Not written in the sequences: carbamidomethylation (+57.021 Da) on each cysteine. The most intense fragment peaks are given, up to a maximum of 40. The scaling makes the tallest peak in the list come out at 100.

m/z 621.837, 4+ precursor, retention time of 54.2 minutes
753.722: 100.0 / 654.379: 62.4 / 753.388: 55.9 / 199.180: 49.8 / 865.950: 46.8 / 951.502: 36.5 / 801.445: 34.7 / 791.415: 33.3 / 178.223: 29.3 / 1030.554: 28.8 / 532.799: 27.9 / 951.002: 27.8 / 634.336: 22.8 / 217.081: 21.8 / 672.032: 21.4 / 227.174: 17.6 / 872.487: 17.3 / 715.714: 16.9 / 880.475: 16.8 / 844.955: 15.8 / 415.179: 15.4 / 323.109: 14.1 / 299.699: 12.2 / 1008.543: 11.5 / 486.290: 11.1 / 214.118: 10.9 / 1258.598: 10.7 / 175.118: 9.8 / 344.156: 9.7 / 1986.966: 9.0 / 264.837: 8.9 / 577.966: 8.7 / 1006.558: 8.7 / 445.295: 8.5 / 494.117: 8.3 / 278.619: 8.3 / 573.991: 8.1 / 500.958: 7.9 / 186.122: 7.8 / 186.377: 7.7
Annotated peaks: 175.118 y1 +R; 880.475 y7; 532.799 y9^2+ +AL; 865.950 y14^2+; 951.002 y16^2+ +GL; 634.336 y16^3+; 672.032 y17^3+ +L; 753.388 y19^3+ +DE; 227.174 b2 +LL; 199.180 a2; 415.179 DELG internal; 753.722 y19^3+ M+1; 951.502 y16^2+ M+1
Matches:
#1 LLDELGLFEKFDALPHSRVER (confidence 0.90)
Modified residues: none
Calculated monoisotopic mass: 2483.3173 Da
Backbone bonds with an ion: 7 of 20
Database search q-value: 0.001
From protein: RemO protein (MSMEG_4962, A0R226)
Location: 55-75
Taxon: Mycolicibacterium smegmatis
Measured neutral mass: 2483.319 Da
Order not fixed by the main ion series: D3-E4, G6-L7, F8-D12, A13-L14, P15-E20

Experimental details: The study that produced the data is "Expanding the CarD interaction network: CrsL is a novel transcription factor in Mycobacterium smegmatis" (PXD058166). The specimen is from Mycolicibacterium smegmatis. Sample conditions: material: cells; genotype: ApeB-FLAG; treatment: anhydrotetracycline induction; dose: 10 ng/mL anhydrotetracycline; time: stationary phase (24 h); medium: Middlebrook 7H9 with 0.2% glycerol and 0.05% Tween 80; extract: anti-FLAG immunoprecipitation eluate. Proteins were cut into peptides with trypsin. Fragmentation was carried out by HCD, with Orbitrap Fusion Lumos as the instrument.